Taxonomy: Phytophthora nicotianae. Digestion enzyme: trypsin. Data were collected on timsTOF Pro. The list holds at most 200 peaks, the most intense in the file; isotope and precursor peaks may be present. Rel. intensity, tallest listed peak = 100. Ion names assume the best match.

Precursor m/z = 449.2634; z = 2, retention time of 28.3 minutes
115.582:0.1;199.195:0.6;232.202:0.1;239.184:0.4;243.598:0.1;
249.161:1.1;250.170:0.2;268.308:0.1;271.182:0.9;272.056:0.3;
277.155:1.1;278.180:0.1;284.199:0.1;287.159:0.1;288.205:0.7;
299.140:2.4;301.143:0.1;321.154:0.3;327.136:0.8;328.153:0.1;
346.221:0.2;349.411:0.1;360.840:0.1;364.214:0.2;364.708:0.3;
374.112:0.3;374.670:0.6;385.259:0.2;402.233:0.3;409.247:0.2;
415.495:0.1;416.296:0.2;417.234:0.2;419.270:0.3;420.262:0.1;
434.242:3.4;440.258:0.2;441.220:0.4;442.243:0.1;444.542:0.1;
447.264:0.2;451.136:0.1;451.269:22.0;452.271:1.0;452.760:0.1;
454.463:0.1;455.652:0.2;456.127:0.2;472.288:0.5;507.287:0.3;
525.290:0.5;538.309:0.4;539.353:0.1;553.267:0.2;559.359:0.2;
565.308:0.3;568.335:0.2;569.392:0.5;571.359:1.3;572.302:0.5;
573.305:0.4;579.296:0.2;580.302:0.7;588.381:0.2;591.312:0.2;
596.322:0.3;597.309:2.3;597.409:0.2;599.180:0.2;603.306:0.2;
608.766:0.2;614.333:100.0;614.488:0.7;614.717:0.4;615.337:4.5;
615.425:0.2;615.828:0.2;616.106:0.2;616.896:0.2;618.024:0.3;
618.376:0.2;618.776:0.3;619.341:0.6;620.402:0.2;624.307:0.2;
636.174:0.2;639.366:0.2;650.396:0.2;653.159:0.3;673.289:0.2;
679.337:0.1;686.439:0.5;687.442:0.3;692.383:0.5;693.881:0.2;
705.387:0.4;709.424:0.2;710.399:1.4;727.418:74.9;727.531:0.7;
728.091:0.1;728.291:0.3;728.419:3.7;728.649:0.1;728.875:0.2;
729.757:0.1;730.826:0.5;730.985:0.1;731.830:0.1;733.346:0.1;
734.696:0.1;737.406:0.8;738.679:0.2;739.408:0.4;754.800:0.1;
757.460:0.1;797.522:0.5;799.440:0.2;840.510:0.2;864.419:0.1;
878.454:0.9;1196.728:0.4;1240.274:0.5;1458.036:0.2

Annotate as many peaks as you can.
  288.205 y2
  451.269 y3
  614.333 y4
  727.418 y5
  364.214 y5²⁺
  840.510 y6
  284.199 b3
  447.264 b4
  434.242 y3-NH3
  596.322 y4-H2O
  597.309 y4-NH3
  710.399 y5-NH3
  705.387 b6-H2O
  440.258 precursor-H2O²⁺
  249.161 internal-IY-CO
  277.155 internal-IY
  299.140 internal-YY-CO
  327.136 internal-YY
  452.271 y3+i
  615.337 y4+i

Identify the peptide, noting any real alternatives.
{"GLIYYLR": "confident, 99%"}

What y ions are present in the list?
y2, y3, y4, y5 and y6.

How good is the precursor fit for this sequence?
Against the calculated m/z of 449.2633, the error is +0.3 ppm.

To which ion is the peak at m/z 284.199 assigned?
The identity of the m/z 284.199 peak is b3: the first 3 residues (GLI), charge 1+.